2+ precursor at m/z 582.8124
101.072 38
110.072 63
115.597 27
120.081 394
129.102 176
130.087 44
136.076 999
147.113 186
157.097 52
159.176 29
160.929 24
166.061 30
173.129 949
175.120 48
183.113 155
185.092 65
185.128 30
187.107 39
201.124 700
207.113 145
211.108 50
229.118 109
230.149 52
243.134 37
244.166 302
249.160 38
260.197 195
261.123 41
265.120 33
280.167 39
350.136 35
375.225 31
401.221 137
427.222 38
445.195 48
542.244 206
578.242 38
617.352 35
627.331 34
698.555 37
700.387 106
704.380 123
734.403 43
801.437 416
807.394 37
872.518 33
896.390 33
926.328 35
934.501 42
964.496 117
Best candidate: SLYPSLEDLK 99%
PTMs: none
Elemental formula: C53H85N11O18
Mass error: +2.4 ppm
Bond coverage: 7 of 9
Neutral mass: 1163.610 Da
Order not shown by the fragments: S1-L2, L6-E7
Annotated peaks:
101.072 38 ?
110.072 63 ?
115.597 27 ?
120.081 394 ?
129.102 176 y1-H2O+
130.087 44 y1-NH3+
136.076 999 Imm-Y
147.113 186 y1+
157.097 52 internal PS-CO
159.176 29 ?
160.929 24 ?
166.061 30 ?
173.129 949 a2+
175.120 48 ?
183.113 155 b2-H2O+
185.092 65 internal PS
185.128 30 ?
187.107 39 ?
201.124 700 b2+
207.113 145 ?
211.108 50 ?
229.118 109 internal DL
230.149 52 ?
243.134 37 internal LE
244.166 302 ?
249.160 38 ?
260.197 195 y2+
261.123 41 internal YP
265.120 33 ?
280.167 39 ?
350.136 35 ?
375.225 31 y3+
401.221 137 y7++
427.222 38 internal PSLE
445.195 48 internal SLED
542.244 206 internal PSLED
578.242 38 ?
617.352 35 y5+
627.331 34 ?
698.555 37 ?
700.387 106 ?
704.380 123 y6+
734.403 43 ?
801.437 416 y7+
807.394 37 ?
872.518 33 ?
896.390 33 ?
926.328 35 ?
934.501 42 ?
964.496 117 y8+

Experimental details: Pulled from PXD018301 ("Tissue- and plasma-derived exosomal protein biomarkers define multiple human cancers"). Species listed for the study: Homo sapiens and Mus musculus. Recorded for this sample: strain: AsPC-1 (pancreatic cancer cell line); material: exosomes from cell culture supernatant; extract: sequential ultracentrifugation, tryptic digest. The protein sample was treated with trypsin for digestion. Precursor fragmentation: HCD.